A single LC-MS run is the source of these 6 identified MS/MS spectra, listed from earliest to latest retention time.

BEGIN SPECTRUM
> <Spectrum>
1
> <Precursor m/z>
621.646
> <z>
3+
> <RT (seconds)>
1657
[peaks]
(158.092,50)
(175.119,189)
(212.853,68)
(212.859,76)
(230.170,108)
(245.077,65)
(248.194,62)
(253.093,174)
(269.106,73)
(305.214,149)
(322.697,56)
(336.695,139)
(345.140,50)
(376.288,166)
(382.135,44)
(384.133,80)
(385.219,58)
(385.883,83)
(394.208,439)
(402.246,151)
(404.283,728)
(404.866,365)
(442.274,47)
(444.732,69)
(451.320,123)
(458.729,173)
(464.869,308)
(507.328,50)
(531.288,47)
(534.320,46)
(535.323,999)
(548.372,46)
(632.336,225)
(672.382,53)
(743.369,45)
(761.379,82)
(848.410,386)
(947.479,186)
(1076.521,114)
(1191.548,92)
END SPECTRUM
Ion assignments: 175.119 [y1+ +R]; 402.246 [y3+ +NI]; 531.288 [y4+ +E]; 632.336 [y5+ +T]; 761.379 [y6+ +E]; 848.410 [y7+ +S]; 947.479 [y8+ +V]; 1076.521 [y9+ +E]; 1191.548 [y10+ +D]; 404.283 [b1+ +[TMTpro]-V]; 535.323 [b2+ +M]; 672.382 [b3+ +H]; 336.695 [b3++]; 394.208 [b4++ +D]; 458.729 [b5++ +E]; 158.092 [y1-NH3+]; 385.219 [y3-NH3+]; 743.369 [y6-H2O+]; 376.288 [a1+]; 507.328 [a2+]; 245.077 [internal DE]; 253.093 [internal HD]; 269.106 [internal MH]; 345.140 [internal TEN]; 382.135 [internal HDE]; 384.133 [internal MHD]; 305.214 [whole tag]
Call: [TMTpro]-VMHDEVSETENIR
Match probability: 0.99
Molecular formula: C71[13C]7H128N20[15N]2O28S | Precursor neutral mass: 1861.916 Da

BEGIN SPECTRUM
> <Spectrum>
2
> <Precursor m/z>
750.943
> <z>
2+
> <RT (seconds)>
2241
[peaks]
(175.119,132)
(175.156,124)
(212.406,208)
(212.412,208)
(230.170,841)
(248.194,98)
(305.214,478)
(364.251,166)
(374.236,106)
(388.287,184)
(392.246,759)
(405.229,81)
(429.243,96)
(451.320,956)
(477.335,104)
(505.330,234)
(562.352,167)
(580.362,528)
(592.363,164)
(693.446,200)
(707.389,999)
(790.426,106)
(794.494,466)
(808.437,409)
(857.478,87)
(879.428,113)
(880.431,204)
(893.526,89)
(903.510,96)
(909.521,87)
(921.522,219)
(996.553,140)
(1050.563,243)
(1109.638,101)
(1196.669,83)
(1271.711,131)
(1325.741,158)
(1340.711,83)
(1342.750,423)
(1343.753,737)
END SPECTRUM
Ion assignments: 451.320 [y1+ +K[TMTpro]]; 580.362 [y2+ +E]; 693.446 [y3+ +I]; 794.494 [y4+ +T]; 909.521 [y5+ +D]; 996.553 [y6+ +S]; 1109.638 [y7+ +L]; 392.246 [b1+ +[TMTpro]-S]; 505.330 [b2+ +L]; 592.363 [b3+ +S]; 707.389 [b4+ +D]; 808.437 [b5+ +T]; 921.522 [b6+ +I]; 1050.563 [b7+ +E]; 562.352 [y2-H2O+]; 790.426 [b5-H2O+]; 903.510 [b6-H2O+]; 364.251 [a1+]; 477.335 [a2+]; 893.526 [a6+]; 305.214 [whole tag]
Call: [TMTpro]-SLSDTIEK[TMTpro]
Match probability: 0.99
Molecular formula: C53[13C]14H115N11[15N]4O22 | Precursor neutral mass: 1499.871 Da

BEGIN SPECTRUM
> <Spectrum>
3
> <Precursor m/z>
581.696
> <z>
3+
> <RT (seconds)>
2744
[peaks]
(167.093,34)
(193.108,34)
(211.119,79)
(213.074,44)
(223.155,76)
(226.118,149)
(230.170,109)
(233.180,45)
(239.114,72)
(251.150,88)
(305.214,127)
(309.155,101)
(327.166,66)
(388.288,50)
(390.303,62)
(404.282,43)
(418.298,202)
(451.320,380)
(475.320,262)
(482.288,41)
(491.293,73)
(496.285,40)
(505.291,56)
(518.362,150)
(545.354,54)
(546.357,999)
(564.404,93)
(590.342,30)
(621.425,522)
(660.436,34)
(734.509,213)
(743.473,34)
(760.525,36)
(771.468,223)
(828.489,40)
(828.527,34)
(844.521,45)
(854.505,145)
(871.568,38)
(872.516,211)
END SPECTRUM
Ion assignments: 451.320 [y1+ +K[TMTpro]]; 564.404 [y2+ +L]; 621.425 [y3+ +G]; 734.509 [y4+ +L]; 871.568 [y5+ +H]; 418.298 [b1+ +[TMTpro]-L]; 475.320 [b2+ +G]; 546.357 [b3+ +A]; 771.468 [b5+ +PQ]; 872.516 [b6+ +T]; 505.291 [b7++ +H]; 590.342 [b9++ +LG]; 854.505 [b6-H2O+]; 496.285 [b7-H2O++]; 390.303 [a1+]; 518.362 [a3+]; 743.473 [a5+]; 844.521 [a6+]; 211.119 [internal TH-CO]; 223.155 [internal HL-CO]; 226.118 [internal PQ]; 239.114 [internal TH]; 251.150 [internal HL]; 309.155 [internal PQT-H2O]; 327.166 [internal PQT]; 305.214 [whole tag]
Call: [TMTpro]-LGAPQTHLGLK[TMTpro]
Match probability: 0.99
Molecular formula: C67[13C]14H137N17[15N]4O20 | Precursor neutral mass: 1742.066 Da

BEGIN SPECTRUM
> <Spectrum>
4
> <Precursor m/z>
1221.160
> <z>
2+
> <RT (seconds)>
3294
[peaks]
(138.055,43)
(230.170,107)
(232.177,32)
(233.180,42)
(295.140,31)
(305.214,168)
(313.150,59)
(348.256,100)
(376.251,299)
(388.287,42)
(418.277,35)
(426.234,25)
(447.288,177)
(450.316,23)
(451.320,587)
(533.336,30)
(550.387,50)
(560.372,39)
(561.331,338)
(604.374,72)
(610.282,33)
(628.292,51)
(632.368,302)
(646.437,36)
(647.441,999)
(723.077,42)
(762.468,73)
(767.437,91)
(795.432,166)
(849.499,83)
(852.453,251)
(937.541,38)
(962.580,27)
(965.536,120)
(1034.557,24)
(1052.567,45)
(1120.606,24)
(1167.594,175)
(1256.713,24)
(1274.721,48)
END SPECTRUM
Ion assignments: 451.320 [y1+ +K[TMTpro]]; 550.387 [y2+ +V]; 647.441 [y3+ +P]; 762.468 [y4+ +D]; 849.499 [y5+ +S]; 962.580 [y6+ +I]; 1274.721 [y9+ +PSQ]; 376.251 [b1+ +[TMTpro]-A]; 447.288 [b2+ +A]; 561.331 [b3+ +N]; 632.368 [b4+ +A]; 795.432 [b5+ +Y]; 852.453 [b6+ +G]; 965.536 [b7+ +I]; 1052.567 [b8+ +S]; 1167.594 [b9+ +D]; 1256.713 [y9-H2O+]; 1034.557 [b8-H2O+]; 348.256 [a1+]; 533.336 [a3+]; 604.374 [a4+]; 767.437 [a5+]; 937.541 [a7+]; 295.140 [internal PSQ-H2O]; 313.150 [internal PSQ]; 426.234 [internal PSQI]; 628.292 [internal PSQISD]; 305.214 [whole tag]
Call: [TMTpro]-AANAYGISDPSQISDPVK[TMTpro]
Match probability: 0.99
Molecular formula: C95[13C]14H175N23[15N]4O35 | Precursor neutral mass: 2440.305 Da

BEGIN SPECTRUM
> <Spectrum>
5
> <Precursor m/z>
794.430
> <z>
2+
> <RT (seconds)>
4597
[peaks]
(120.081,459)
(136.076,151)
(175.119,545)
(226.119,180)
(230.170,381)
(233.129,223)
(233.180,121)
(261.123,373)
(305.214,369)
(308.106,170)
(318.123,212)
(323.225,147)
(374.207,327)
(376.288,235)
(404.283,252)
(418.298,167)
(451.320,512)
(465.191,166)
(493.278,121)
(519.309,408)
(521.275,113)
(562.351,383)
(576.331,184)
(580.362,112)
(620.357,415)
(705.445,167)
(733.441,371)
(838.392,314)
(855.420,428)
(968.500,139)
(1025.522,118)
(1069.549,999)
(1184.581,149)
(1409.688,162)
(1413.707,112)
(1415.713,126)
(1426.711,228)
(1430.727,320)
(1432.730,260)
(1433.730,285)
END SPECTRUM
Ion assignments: 175.119 [y1+ +R]; 855.420 [y6+]; 968.500 [y7+ +I]; 1069.549 [y8+ +T]; 1184.581 [y9+ +D]; 404.283 [b1+ +[TMTpro]-V]; 519.309 [b2+ +D]; 620.357 [b3+ +T]; 733.441 [b4+ +I]; 318.123 [y2-NH3+]; 465.191 [y3-NH3+]; 838.392 [y6-NH3+]; 376.288 [a1+]; 705.445 [a4+]; 233.129 [internal PY-CO]; 261.123 [internal PY]; 308.106 [internal FC[Carbamidomethyl]]; 374.207 [internal IPY]; 521.275 [internal PYLF]; 120.081 [imm. F]; 136.076 [imm. Y]; 305.214 [whole tag]
Call: [TMTpro]-VDTIPYLFC[Carbamidomethyl]R
Match probability: 0.99
Molecular formula: C67[13C]7H115N15[15N]2O19S | Precursor neutral mass: 1586.845 Da

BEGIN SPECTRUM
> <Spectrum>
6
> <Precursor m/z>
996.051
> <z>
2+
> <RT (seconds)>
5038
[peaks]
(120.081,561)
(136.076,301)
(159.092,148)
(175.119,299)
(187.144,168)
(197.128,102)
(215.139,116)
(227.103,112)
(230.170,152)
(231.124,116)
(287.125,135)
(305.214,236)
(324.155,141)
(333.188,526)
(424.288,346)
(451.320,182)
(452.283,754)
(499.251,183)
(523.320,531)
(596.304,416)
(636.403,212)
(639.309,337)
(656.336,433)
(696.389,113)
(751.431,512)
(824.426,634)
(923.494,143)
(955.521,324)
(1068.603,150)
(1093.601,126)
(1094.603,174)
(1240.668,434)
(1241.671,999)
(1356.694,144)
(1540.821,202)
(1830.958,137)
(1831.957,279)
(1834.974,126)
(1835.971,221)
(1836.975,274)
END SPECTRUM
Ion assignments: 175.119 [y1+ +R]; 333.188 [y3+ +GT]; 656.336 [y6+ +PPE]; 824.426 [y8+ +PA]; 923.494 [y9+ +V]; 1093.601 [y11+ +GL]; 1240.668 [y12+ +F]; 452.283 [b1+ +[TMTpro]-F]; 523.320 [b2+ +A]; 636.403 [b3+ +L]; 751.431 [b4+ +D]; 955.521 [b6+ +FG]; 1068.603 [b7+ +L]; 639.309 [y6-NH3+]; 424.288 [a1+]; 197.128 [internal VP]; 227.103 [internal PE]; 324.155 [internal PPE]; 120.081 [imm. F]; 305.214 [whole tag]
Call: [TMTpro]-FALDFGLVPAPPEGTR
Match probability: 0.99
Molecular formula: C87[13C]7H144N20[15N]2O25 | Precursor neutral mass: 1990.087 Da

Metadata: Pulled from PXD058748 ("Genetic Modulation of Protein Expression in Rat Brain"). Sample species: Rattus norvegicus. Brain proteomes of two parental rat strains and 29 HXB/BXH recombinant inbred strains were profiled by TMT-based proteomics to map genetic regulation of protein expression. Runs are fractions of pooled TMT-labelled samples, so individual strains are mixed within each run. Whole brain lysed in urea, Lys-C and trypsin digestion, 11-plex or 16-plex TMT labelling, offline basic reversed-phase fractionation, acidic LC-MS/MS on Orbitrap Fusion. The sample: material: whole brain. The proteins underwent trypsin digestion. The instrument in this experiment was Orbitrap Fusion; ions were fragmented by HCD.